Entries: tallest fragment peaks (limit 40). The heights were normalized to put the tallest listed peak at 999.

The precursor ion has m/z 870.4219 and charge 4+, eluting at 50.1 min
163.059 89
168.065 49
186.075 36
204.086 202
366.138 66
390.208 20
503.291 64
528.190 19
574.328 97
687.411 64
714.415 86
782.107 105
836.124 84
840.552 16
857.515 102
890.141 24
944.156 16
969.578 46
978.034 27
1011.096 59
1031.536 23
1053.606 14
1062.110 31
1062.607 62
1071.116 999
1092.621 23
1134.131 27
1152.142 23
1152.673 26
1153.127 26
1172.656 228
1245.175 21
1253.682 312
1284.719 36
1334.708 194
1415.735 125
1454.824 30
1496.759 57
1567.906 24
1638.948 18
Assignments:
ox HexNAc-2H2O 168.065
ox HexNAc-H2O 186.075
ox HexNAc 204.086
ox HexHexNAc 366.138
y3 390.208
y4 503.291
ox Hex2HexNAc 528.190
y5 574.328
y6 687.411
Y1^3 714.415
Y2^3 782.107
Y3^3 836.124
y8 857.515
Y4^3 890.141
Y5^3 944.156
Y0^2 969.578
Y1^2 1071.116
Y2^2 1172.656
Y3^2 1253.682
Y4^2 1334.708
Y5^2 1415.735
Best candidate: KLRN[Glycan:HexNAc2Hex7]LTNQLGLLAINTR (0.90)
Share of listed intensity explained: 82%
Backbone bonds with an ion: 5 of 16
From protein: Myeloperoxidase (Mpo, P11247)
Residues: 326-342
Organism: Mus musculus
Order taken from the database: K1-L9, G10-L11, N15-R17

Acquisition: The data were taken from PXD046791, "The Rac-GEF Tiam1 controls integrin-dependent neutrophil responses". In terms of species, the sample is from Mus musculus. Conditions of this sample: material: neutrophils; treatment: fMLP; bait GST-Rac1-G15A; extract: GST-Rac1-G15A pull-down, high-pH reversed-phase fractions. Enzyme used for proteolysis: trypsin. Fragmentation: HCD; instrument: Orbitrap Fusion Lumos.